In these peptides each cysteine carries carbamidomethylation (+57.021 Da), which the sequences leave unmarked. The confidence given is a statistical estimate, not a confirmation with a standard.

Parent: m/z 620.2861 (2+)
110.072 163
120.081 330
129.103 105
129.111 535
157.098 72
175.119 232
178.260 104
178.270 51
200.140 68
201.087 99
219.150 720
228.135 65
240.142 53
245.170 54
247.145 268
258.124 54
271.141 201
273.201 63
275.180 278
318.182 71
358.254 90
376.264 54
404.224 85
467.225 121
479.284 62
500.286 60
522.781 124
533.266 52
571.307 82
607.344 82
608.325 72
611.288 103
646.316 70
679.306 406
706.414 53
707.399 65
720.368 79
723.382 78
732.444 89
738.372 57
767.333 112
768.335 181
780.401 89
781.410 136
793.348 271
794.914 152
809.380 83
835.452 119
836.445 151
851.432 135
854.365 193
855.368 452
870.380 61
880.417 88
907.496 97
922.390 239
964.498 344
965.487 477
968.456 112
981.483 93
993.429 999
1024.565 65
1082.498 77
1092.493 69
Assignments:
120.081 → Imm-F
175.119 → y1
219.150 → a2
247.145 → b2
318.182 → b3
467.225 → y3
679.306 → y5
793.348 → y6
922.390 → y7
993.429 → y8
1092.493 → y9
Peptide matches:
  FVAENPDYER, probability 99%
Modified residues: none
Theoretical neutral mass: 1238.5568 Da
Explained intensity: 36%
Cleavages seen: 7 of 9
Source protein: Purine nucleoside phosphorylase (RHE_CH03020, Q2K5U9)
Protein positions: 202-211
Taxon: Rhizobium etli
Precursor neutral mass: 1238.558 Da

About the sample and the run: The sample comes from Rhizobium etli CFN 42. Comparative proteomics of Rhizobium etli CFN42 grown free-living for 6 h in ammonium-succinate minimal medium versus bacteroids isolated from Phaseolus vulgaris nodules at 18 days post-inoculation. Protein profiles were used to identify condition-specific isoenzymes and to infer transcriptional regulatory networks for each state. Protease used: trypsin. Instrument: LTQ, HCD.